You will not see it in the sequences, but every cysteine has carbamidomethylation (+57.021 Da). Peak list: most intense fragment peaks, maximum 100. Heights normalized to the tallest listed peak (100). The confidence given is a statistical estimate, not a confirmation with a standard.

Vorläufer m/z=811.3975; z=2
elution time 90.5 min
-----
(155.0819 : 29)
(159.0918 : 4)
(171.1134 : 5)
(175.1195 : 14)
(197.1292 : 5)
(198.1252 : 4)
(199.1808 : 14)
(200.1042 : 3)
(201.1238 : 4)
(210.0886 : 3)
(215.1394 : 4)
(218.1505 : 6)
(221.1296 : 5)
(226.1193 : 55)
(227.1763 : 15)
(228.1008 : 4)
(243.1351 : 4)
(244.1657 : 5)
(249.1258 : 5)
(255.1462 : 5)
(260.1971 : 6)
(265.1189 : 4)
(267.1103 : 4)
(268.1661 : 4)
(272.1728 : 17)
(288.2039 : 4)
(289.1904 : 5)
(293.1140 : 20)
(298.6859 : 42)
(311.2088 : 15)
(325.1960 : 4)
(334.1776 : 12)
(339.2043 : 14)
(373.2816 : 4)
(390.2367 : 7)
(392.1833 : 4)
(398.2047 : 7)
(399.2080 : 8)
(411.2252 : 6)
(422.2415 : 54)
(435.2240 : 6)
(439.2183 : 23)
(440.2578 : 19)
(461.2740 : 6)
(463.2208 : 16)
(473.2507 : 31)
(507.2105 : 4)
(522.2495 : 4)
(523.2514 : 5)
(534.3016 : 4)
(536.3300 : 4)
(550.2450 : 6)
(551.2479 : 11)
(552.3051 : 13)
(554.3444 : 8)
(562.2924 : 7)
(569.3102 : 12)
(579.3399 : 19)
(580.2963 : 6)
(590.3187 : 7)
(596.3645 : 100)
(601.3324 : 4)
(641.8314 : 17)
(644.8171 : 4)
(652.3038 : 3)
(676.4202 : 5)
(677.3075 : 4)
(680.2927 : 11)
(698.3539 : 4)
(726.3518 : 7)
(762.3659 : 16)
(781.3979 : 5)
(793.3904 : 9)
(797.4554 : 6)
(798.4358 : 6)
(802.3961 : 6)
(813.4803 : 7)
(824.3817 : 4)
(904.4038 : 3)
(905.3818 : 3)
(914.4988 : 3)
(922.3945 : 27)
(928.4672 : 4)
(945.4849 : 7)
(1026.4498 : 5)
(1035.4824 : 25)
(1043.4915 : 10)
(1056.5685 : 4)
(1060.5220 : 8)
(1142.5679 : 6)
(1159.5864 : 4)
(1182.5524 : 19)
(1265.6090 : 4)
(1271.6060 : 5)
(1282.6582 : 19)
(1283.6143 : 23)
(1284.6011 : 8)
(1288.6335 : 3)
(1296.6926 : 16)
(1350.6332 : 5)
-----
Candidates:
- (+26.02)-AGALTFLCGDEATAAK [highly likely, 90%]
Mods: an acetaldehyde adduct on the N-terminus
Monoisotopic mass: 1620.7818 Da
Matched intensity: 33%
Backbone bonds with an ion: 12 of 15
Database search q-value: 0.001
Protein match: Aspartate aminotransferase (732869, Q1HQC7)
Species: Bombyx mori
Precursor neutral mass: 1620.780 Da
Order taken from the database: A1-G2, G9-D10, A15-K16
Marked peaks: y2 218.1505 | y3 289.1904 | y4 390.2367 | y5 461.2740 | y6 590.3187 | y8 762.3659 | y9 922.3945 | y10 1035.4824 | y11 1182.5524 | y12 1283.6143 | b2 155.0819 | b3 226.1193 | b4 339.2043 | b5 440.2578 | y2-17 201.1238 | y9-17 905.3818 | b5-18 422.2415 | b6-18 569.3102 | a3 198.1252 | a4 311.2088 | precursor-18^2 802.3961

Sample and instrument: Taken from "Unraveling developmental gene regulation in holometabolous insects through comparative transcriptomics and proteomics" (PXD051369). This sample is of Bombyx mori origin. The sample was digested using trypsin. The fragmentation method was HCD, and the measurements were made on Orbitrap Exploris 480.